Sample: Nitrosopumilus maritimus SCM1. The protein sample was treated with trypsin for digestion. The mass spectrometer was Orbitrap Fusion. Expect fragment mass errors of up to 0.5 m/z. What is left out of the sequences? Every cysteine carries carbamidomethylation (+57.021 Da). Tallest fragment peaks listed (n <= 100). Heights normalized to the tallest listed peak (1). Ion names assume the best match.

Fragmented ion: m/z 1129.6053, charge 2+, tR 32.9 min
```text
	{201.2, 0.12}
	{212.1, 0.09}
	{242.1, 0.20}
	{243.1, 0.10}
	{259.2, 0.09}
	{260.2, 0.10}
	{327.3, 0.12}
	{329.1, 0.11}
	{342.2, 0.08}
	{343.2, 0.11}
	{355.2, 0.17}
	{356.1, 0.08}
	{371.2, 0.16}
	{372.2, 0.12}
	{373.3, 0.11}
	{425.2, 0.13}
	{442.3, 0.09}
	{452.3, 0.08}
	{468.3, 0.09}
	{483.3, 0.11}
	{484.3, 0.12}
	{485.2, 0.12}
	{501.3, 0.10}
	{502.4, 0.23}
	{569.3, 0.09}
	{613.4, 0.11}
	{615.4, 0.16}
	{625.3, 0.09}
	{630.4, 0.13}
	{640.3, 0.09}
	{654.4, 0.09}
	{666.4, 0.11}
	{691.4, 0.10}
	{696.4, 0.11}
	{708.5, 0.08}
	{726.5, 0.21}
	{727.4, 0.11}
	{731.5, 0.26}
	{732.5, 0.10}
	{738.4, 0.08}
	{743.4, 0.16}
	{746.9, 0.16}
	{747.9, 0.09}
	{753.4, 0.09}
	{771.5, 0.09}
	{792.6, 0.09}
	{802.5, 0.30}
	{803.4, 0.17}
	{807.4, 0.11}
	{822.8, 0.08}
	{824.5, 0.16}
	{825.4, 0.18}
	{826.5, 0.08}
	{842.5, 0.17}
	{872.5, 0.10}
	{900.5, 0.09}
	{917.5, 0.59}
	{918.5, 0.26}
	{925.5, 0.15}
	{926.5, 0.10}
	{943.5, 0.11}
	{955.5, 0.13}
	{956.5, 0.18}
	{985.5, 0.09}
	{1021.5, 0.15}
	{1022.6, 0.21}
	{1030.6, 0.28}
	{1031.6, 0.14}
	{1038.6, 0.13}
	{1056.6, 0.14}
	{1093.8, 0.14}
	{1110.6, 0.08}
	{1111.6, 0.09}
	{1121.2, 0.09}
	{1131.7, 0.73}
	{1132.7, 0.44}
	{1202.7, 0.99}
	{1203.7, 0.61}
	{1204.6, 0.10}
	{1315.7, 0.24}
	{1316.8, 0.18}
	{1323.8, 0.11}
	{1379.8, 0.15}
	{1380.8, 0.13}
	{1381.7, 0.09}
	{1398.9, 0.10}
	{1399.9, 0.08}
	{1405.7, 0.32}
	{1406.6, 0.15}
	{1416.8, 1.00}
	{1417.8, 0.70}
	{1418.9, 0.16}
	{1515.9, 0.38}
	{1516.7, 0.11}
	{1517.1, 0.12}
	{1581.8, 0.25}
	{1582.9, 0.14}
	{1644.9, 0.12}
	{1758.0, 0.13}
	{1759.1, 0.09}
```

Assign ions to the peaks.
242.1  b3-H2O
260.2  b3 or y2
355.2  b4-H2O
373.3  b4
483.3  b5-H2O
484.3  b5-NH3 or y4-H2O
501.3  b5
502.4  y4
613.4  y5-NH3
615.4  b6
630.4  y5
726.5  b7-NH3
727.4  b7-NH3 13C
731.5  y6
732.5  y6 13C
743.4  b7
802.5  y7
803.4  y7 13C
824.5  b8-H2O
825.4  b8-NH3
826.5  b8-NH3 13C
842.5  b8
900.5  y8-NH3
917.5  y8
918.5  y8 13C
925.5  b9-H2O
943.5  b9
1030.6  y9
1031.6  y9 13C
1038.6  b10-H2O
1056.6  b10
1131.7  y10
1132.7  y10 13C
1202.7  y11
1203.7  y11 13C
1315.7  y12
1316.8  y12 13C
1323.8  b13-H2O
1416.8  y13
1417.8  y13 13C
1515.9  y14
1516.7  y14 13C
1758.0  y16
1759.1  y16 13C

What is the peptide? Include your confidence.
ATSIQNQVTLATIDATQQNIK
Probability correct: 99%
Next best: none

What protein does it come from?
Phasin family protein (Nmar_0992, A9A3F6), residues 93 to 113.

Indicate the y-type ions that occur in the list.
y4, y5, y6, y7, y8, y9, y10, y11, y12, y13, y14 and y16.

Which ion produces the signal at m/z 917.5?
m/z 917.5 is identified as y8, representing the last 8 residues (DATQQNIK), charge 1+.